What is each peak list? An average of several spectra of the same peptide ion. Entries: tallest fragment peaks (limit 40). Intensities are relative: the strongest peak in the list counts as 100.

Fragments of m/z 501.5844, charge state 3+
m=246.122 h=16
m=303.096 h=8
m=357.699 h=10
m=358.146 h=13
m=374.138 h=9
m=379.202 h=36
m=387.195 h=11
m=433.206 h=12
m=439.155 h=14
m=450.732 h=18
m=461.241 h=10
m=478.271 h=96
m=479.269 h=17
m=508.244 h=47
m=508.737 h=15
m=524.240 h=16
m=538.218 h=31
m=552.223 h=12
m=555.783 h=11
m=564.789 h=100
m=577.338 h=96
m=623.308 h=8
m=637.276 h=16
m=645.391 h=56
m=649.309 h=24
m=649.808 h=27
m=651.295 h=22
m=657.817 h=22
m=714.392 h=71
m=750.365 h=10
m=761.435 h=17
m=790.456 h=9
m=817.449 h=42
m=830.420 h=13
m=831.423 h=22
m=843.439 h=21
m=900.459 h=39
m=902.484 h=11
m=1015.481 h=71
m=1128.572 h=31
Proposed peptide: TSWLDGEHVVFGR
Assignment confidence: 0.99
Modifications: none
Elemental formula: C68H99N19O20
Calculated mass: 1501.7314 Da
Share of listed intensity explained: 68%
Order taken from the database: T1-S2, F11-R13
Fragment annotation:
357.699,y6^2
379.202,y3
387.195,int. SWL
439.155,int. DGEH
450.732,y8^2
461.241,y4-NH3
478.271,y4
479.269,y4+i
508.244,y9^2
555.783,y10-H2O^2
564.789,y10^2
577.338,y5
649.309,y11-NH3^2
649.808,y11-NH3^2+i
657.817,y11^2
714.392,y6
843.439,y7
900.459,y8
1015.481,y9
1128.572,y10

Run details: The analysed material came from Zea mays. Fragmentation technique: CID.